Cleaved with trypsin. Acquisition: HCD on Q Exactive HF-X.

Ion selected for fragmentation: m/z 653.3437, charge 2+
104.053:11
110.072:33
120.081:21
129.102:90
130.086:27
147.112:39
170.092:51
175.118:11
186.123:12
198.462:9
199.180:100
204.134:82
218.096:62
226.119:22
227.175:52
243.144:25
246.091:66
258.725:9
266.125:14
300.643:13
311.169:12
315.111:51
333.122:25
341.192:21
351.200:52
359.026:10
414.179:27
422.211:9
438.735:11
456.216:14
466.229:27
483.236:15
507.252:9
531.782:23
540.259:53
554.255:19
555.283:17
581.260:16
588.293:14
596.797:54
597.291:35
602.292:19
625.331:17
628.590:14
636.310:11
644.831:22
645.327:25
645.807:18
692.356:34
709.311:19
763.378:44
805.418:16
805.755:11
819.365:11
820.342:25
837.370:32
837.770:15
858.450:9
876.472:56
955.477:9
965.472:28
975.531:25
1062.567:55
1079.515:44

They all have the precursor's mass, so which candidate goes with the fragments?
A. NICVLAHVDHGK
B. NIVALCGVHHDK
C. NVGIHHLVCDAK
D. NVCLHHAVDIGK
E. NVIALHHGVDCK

Option A. Totals of matched b and y ions: 11 for A, 2 for B, 1 for C, 4 for D and 1 for E.

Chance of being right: 90%
Explained peaks:
- y1-H2O, 129.102
- y2, 204.134
- y8, 876.472
- y7, 763.378
- y1, 147.112
- b6-NH3, 597.291
- y6, 692.356
- imm. H, 110.072
- b9, 965.472
- y1-NH3, 130.086
- p-NH3++ isotope, 645.327
- y9, 975.531
- p-NH3++, 644.831
- y3, 341.192
- y5, 555.283
- b9++, 483.236
- y4, 456.216
- y2-H2O, 186.123
- y8++, 438.735
- y8-H2O, 858.450
Likely co-fragmented peptide: ILNKQQDDFGK, charge 2, m/z 653.34; its peaks: b2 227.175, y3 351.200, y4 466.229, y6 709.311, y7 837.370, b8 955.477